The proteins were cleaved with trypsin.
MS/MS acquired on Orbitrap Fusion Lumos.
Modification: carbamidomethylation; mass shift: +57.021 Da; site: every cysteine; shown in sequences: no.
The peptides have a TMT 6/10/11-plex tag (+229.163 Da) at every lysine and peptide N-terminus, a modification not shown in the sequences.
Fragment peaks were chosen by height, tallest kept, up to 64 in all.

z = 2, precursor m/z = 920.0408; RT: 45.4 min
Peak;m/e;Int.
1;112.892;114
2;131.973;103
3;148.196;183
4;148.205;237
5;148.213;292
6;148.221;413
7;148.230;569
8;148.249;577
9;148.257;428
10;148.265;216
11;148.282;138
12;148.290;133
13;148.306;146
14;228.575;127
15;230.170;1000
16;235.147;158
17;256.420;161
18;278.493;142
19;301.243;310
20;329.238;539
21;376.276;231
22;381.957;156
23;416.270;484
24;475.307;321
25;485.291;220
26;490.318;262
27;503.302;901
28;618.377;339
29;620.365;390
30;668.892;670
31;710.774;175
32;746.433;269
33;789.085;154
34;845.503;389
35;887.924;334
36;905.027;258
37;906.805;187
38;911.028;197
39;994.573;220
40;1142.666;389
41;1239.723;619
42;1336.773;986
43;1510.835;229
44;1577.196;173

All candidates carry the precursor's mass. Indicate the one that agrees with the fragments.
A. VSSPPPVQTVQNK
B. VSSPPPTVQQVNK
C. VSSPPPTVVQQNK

Chosen: C (VSSPPPTVVQQNK). The b and y ion matches total 12 for A, 13 for B and 15 for C.

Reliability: 99%
Fragment annotation:
m/z 376.276: y1
m/z 490.318: y2
m/z 618.377: y3
m/z 746.433: y4
m/z 845.503: y5
m/z 1142.666: y8
m/z 1239.723: y9
m/z 620.365: y9^2
m/z 1336.773: y10
m/z 668.892: y10^2
m/z 1510.835: y12
m/z 329.238: b1
m/z 416.270: b2
m/z 503.302: b3
m/z 994.573: b8
m/z 485.291: b3-18
m/z 301.243: a1
m/z 475.307: a3
m/z 911.028: precursor-18^2
m/z 230.170: tag ion